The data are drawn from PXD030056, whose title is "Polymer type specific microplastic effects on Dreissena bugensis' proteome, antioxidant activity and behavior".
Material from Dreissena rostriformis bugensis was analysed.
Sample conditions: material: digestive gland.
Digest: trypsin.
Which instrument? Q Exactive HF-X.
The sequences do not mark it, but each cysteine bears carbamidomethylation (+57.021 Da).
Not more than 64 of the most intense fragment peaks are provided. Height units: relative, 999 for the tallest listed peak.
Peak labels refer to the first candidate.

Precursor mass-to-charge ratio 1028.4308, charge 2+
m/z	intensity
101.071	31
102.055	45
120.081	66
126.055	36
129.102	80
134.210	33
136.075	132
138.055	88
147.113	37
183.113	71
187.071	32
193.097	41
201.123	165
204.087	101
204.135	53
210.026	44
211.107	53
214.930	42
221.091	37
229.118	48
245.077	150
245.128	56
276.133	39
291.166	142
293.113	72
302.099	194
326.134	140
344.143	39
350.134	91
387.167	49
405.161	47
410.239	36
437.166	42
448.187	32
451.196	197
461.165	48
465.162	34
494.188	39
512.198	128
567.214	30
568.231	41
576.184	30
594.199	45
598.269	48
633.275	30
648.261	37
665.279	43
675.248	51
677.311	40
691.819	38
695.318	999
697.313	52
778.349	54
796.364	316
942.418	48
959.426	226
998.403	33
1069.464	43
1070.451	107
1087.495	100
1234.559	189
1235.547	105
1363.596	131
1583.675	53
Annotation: none
Sequence: unidentified
Observed mass: 2054.847 Da